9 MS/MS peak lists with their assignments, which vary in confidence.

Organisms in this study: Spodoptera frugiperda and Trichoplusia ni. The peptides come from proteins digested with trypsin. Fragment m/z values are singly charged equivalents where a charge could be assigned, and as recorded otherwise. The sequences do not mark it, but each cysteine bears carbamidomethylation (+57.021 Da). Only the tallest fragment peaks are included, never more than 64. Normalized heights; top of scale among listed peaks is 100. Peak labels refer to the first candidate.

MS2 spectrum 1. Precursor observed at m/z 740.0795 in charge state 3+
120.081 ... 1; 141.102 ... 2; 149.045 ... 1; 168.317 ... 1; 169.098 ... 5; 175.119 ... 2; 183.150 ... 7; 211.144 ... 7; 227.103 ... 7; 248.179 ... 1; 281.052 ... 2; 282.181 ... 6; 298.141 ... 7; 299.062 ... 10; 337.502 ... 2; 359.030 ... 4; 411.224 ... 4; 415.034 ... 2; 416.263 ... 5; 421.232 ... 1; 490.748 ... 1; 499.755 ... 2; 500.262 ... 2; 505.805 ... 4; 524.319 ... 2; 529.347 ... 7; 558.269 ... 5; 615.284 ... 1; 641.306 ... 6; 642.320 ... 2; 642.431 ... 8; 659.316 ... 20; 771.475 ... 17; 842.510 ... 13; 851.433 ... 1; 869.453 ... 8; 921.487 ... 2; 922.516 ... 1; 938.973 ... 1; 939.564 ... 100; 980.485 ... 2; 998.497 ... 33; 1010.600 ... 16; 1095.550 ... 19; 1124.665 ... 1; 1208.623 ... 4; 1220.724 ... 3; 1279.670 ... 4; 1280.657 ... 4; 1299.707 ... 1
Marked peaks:
- int AP-CO, 141.10
- int AP, 169.10
- y1, 175.12
- int PL-CO, 183.15
- int PL, 211.14
- int EP, 227.10
- int PLA, 282.18
- int PAE, 298.14
- int EPLA, 411.22
- y3, 416.26
- b9-H2O++, 490.75
- b9++, 499.76
- y9++, 505.81
- y4, 529.35
- b5, 558.27
- b6-H2O, 641.31
- y5, 642.43
- b6, 659.32
- y6, 771.48
- y7, 842.51
- b8, 869.45
- y8, 939.56
- b9-H2O, 980.49
- b9, 998.50
- y9, 1010.60
- b10, 1095.55
- b11, 1208.62
- b12, 1279.67
Leading candidate: YGLAH(+15.99)TPLEPLAPAELLLQR
Estimated probability: 70%
Next best: none of these (30%)

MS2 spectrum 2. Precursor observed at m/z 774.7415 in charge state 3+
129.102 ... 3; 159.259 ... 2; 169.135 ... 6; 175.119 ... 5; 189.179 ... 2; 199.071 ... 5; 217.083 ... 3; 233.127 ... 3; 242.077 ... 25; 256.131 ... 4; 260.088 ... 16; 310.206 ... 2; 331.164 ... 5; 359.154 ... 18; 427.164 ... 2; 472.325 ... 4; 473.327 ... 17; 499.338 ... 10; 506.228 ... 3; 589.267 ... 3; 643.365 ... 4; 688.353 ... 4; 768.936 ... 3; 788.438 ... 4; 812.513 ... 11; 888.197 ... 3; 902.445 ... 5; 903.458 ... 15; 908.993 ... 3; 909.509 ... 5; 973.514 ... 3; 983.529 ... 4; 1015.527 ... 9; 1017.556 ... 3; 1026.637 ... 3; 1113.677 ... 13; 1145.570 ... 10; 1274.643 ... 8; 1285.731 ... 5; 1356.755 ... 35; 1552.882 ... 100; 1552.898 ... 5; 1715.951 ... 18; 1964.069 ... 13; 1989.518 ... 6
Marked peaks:
- y1, 175.12
- b2-H2O, 242.08
- b2, 260.09
- a3, 331.16
- b3, 359.15
- y4, 499.34
- b4, 506.23
- b5-H2O, 589.27
- y12++, 643.37
- y7, 812.51
- y17++, 908.99
- y18-H2O++, 973.51
- y9, 1026.64
- y10, 1113.68
- y12, 1285.73
- y13, 1356.76
- y15, 1552.88
- y16, 1715.95
- y18, 1964.07
Leading candidate: (+43.01)-SEVFTYPVAGDSTLGQKPVKR
Estimated probability: 90%
Next best: none close
Bonds covered: 12 of 20 | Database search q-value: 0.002 | Source protein: Nucleolar protein 58 (LOC113501219, A0A7E5WD37) | Order not fixed by the main ion series: S1-E2, P7-V8, G10-D11, T13-L14, G15-K17, P18-K20

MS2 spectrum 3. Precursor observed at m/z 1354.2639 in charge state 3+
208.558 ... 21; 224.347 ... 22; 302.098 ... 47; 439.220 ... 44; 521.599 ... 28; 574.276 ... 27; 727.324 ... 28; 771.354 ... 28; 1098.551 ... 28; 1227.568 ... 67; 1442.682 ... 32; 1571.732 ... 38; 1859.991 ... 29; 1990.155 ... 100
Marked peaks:
- int DGE, 302.10
- y3, 439.22
- b7, 771.35
- y9, 1098.55
- y10, 1227.57
Leading candidate: EQDGEVLPMGSTVEM(+15.99)LSTENPDNDEVEETTQSIYEK selected as M+1
Estimated probability: 30%
Next best: EQDGEVLPM(+15.99)GSTVEMLSTENPDNDEVEETTQSIYEK selected as M+1 (25%); none of these (45%)

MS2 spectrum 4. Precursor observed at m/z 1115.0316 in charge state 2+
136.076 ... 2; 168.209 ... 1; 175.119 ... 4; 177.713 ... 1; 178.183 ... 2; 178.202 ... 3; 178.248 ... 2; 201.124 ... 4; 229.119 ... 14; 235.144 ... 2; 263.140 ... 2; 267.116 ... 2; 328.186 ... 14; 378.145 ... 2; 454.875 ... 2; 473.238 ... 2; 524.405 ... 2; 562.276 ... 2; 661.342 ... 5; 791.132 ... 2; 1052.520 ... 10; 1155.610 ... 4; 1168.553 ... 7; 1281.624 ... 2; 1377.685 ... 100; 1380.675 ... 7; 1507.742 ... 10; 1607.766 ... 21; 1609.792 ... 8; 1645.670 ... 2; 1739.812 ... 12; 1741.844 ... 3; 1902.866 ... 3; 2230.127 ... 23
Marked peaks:
- Imm-Y, 136.08
- y1, 175.12
- a2, 201.12
- b2, 229.12
- int VY-CO, 235.14
- int VY, 263.14
- b3, 328.19
- b4-H2O, 473.24
- y4, 562.28
- y5, 661.34
- y8, 1052.52
- y11, 1377.69
- y13, 1607.77
Leading candidate: EVVYMTEPIDEYVVQQMR
Estimated probability: 90%
Next best: none close
Bonds covered: 8 of 17 | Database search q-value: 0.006 | Order not fixed by the main ion series: E1-V2, Y4-M5, T6-E7, P8-D10, E11-V13, Q15-M17

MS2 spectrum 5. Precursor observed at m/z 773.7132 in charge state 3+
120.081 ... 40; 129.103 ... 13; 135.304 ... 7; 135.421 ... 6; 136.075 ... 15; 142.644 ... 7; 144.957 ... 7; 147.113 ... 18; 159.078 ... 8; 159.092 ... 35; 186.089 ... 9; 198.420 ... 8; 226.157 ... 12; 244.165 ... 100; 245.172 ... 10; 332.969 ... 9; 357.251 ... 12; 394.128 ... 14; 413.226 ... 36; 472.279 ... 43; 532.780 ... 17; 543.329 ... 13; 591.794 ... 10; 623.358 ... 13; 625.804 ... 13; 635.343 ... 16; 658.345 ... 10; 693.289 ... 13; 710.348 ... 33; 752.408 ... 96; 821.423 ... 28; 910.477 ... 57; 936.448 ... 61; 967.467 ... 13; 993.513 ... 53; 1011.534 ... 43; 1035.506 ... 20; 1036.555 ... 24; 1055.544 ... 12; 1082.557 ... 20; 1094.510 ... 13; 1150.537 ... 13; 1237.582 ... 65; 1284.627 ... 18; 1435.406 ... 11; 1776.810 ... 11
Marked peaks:
- y1-H2O, 129.10
- Imm-Y, 136.08
- y1, 147.11
- int TG, 159.08
- Imm-W, 159.09
- b2, 186.09
- y2-H2O, 226.16
- y2, 244.17
- y3, 357.25
- int DYD, 394.13
- b4, 413.23
- b11-H2O++, 532.78
- y4, 543.33
- b6, 623.36
- y5, 658.35
- b7, 752.41
- y6, 821.42
- b9, 910.48
- y7, 936.45
- b10-H2O, 993.51
- b10, 1011.53
- y8, 1035.51
- b11, 1082.56
- y9, 1150.54
- y10, 1237.58
- b13, 1284.63
- b17, 1776.81
Leading candidate: (+43.01)-AAARPLETGTASDVDYDWLPK
Estimated probability: 85%
Next best: none of these (15%)
Bonds covered: 16 of 20 | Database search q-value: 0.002 | Source protein: Translocon-associated protein subunit alpha (LOC113498050, A0A7E5W099) | Order not fixed by the main ion series: A1-A2, A3-R4, P5-L6, T8-G9

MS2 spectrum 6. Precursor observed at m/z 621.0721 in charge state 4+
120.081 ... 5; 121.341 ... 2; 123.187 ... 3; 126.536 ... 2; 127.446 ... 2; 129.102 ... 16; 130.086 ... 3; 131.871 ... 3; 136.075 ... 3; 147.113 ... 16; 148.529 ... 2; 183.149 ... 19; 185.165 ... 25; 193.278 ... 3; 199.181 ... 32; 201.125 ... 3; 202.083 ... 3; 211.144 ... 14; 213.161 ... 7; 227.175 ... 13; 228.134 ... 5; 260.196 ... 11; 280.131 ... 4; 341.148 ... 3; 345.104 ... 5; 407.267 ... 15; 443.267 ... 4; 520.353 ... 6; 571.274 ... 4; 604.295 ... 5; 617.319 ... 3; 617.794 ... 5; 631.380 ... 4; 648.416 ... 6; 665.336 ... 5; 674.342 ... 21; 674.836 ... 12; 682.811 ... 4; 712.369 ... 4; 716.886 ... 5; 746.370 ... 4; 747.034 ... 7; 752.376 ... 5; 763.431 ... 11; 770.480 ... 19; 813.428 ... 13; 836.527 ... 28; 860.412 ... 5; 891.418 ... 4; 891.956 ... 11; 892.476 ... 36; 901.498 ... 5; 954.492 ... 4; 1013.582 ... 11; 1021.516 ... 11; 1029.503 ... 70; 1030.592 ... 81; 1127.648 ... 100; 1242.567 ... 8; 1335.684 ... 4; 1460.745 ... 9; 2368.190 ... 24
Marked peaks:
- Imm-F, 120.08
- y1-H2O, 129.10
- y1-NH3, 130.09
- y1, 147.11
- a2, 199.18
- int SN, 202.08
- b2, 227.18
- int LN, 228.13
- y2, 260.20
- int NN(+0.98)D, 345.10
- y3, 407.27
- y4, 520.35
- b5, 571.27
- b11++, 617.32
- y5-NH3, 631.38
- y5, 648.42
- b12-H2O++, 665.34
- b12++, 674.34
- y19+++, 752.38
- y6, 763.43
- y15++, 891.96
- y7, 892.48
- y8, 1021.52
- b18-NH3++, 1029.50
- y11, 1335.68
- b13, 1460.75
- y20, 2368.19
Leading candidate: LLNN(+0.98)DKPVNHSNLEEDQLFLK
Estimated probability: 50%
Next best: LLN(+0.98)NDKPVNHSNLEEDQLFLK (50%)
Source protein: TraB domain-containing protein-like isoform X1 (LOC113502538, A0A7E5WIH9)

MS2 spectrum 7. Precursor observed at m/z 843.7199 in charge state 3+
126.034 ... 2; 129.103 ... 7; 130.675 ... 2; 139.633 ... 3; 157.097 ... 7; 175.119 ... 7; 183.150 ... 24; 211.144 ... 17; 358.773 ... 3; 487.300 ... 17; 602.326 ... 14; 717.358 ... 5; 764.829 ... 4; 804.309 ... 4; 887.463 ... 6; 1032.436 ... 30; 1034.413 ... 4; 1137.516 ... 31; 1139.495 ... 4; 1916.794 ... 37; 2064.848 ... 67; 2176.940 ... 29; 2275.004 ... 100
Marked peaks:
- a2, 129.10
- b2, 157.10
- y1, 175.12
- int PL-CO, 183.15
- int PL, 211.14
- y4, 487.30
- y5, 602.33
- y6, 717.36
- y13++, 764.83
- y8, 887.46
- y18++, 1032.44
- y20++, 1137.52
- y17, 1916.79
- y19, 2176.94
Leading candidate: GVVPLFGSEDECTTQGLDDLAQR plus a sodium ion in place of a proton (+21.982 Da), site not determined
Estimated probability: 90%
Next best: none close

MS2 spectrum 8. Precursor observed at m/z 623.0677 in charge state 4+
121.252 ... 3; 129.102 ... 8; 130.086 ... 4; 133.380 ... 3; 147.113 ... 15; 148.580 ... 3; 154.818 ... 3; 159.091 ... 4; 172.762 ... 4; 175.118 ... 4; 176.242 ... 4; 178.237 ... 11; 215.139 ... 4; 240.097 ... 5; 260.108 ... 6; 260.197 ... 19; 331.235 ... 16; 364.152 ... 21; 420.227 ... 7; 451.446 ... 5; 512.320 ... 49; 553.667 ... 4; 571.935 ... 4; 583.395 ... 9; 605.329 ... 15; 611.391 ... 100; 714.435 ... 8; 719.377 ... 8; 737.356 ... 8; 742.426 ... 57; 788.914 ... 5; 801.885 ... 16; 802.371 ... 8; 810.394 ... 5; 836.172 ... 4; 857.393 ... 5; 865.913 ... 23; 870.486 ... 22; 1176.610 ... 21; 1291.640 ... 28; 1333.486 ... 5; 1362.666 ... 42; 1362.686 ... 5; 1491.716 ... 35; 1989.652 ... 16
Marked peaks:
- y1-H2O, 129.10
- y1-NH3, 130.09
- y1, 147.11
- int MQ, 260.11
- y2, 260.20
- y3, 420.23
- b4, 512.32
- a5, 583.40
- b5, 611.39
- a6, 714.44
- y6, 719.38
- y13-H2O++, 737.36
- b6, 742.43
- y14-NH3++, 801.89
- y14++, 810.39
- y15-NH3++, 865.91
- b7, 870.49
- y10, 1176.61
- y11, 1291.64
- y12, 1362.67
- y13, 1491.72
Leading candidate: RILEVMQQEAN(+0.98)NTNKGEICLK
Estimated probability: 80%
Next best: RILEVMQQEANN(+0.98)TNKGEICLK (10%); RILEVMQQEANNTN(+0.98)KGEICLK (10%)
Source protein: Insulin-like growth factor 2 mRNA-binding protein 1 isoform X1 (LOC113494044, A0A7E5VI30)

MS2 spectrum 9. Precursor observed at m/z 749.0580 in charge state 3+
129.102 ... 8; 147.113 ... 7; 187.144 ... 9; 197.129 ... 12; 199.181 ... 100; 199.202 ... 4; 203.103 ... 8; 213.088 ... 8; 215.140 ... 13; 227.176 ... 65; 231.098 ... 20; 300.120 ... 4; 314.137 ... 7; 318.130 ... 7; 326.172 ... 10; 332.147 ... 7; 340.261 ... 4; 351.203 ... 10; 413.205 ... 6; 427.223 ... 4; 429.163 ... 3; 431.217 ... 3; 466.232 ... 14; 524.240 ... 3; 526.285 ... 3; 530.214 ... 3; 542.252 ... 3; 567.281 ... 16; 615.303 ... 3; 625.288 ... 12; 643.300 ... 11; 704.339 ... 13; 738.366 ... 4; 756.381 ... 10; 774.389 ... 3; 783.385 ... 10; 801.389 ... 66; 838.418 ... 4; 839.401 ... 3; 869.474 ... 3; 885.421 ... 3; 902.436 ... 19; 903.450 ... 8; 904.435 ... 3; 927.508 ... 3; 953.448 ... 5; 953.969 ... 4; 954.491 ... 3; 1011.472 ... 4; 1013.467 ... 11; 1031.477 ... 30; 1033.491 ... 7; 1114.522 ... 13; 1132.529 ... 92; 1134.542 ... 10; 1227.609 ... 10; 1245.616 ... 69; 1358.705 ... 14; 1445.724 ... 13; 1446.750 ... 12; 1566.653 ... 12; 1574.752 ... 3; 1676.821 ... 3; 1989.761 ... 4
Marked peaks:
- y1-H2O, 129.10
- y1, 147.11
- int IT-CO, 187.14
- int IT-H2O, 197.13
- a2, 199.18
- int TE-CO, 203.10
- int TE-H2O, 213.09
- int IT, 215.14
- b2, 227.18
- int TE, 231.10
- int TES-H2O, 300.12
- int TET-H2O, 314.14
- int TES, 318.13
- int TET, 332.15
- b3, 340.26
- y3, 351.20
- int TESL, 431.22
- y4, 466.23
- y5, 567.28
- y6, 704.34
- y7-H2O, 783.39
- y7, 801.39
- y15++, 838.42
- b8-H2O, 869.47
- y8-NH3, 885.42
- y8, 902.44
- y17++, 953.45
- y9-H2O, 1013.47
- y9, 1031.48
- y10-H2O, 1114.52
- y10, 1132.53
- y11-H2O, 1227.61
- y11, 1245.62
- y12, 1358.71
- y13, 1445.72
- y14, 1574.75
Leading candidate: LIITETESLLTETPHTN(+0.98)GFK
Estimated probability: 99%
Next best: none close
Bonds covered: 16 of 19 | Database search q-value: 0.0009 | Source protein: Nesprin-1-like isoform X1 (LOC113497210, A0A7E5VVT2) | Order not fixed by the main ion series: T4-E5, G18-F19